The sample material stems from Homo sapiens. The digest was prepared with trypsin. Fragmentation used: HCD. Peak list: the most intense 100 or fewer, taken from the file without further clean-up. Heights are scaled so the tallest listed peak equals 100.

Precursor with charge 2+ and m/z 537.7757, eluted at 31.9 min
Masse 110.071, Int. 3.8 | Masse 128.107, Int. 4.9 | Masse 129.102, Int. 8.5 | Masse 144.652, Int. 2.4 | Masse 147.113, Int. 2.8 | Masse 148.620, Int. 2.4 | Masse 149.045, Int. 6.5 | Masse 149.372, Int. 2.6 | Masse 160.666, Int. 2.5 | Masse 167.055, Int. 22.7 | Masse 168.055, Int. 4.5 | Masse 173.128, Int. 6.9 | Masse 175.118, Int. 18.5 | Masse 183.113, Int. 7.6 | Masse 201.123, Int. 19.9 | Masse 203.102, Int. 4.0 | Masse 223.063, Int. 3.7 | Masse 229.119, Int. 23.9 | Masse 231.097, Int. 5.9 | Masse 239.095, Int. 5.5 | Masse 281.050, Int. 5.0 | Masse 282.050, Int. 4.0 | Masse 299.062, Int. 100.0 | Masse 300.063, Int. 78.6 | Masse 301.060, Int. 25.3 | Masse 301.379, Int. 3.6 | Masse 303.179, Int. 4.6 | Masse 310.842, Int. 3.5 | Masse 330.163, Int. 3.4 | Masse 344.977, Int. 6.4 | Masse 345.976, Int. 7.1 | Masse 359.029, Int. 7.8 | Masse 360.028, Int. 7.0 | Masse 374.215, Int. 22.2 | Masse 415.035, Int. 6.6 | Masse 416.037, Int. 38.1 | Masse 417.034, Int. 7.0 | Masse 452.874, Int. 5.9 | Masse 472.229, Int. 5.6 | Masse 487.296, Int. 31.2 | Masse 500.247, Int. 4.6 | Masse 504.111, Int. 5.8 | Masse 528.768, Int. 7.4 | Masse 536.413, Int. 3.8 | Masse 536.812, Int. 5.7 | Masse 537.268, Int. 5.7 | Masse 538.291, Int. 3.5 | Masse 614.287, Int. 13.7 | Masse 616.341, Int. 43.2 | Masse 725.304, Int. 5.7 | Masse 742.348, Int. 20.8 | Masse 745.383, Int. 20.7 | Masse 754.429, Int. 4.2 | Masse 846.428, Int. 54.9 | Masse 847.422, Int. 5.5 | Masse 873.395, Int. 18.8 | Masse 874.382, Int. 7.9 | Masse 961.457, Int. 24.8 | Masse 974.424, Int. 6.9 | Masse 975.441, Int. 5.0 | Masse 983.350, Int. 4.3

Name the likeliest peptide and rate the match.
LDTEQ[+0.9840]LAQR [0.99]

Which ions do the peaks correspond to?
  175.118 y1+
  201.123 a2+
  203.102 internal TE-CO
  229.119 b2+
  231.097 internal TE
  303.179 y2+
  330.163 b3+
  374.215 y3+
  472.229 y8-H2O++
  487.296 y4+
  528.768 parent-H2O++
  616.341 y5+
  745.383 y6+
  846.428 y7+
  961.457 y8+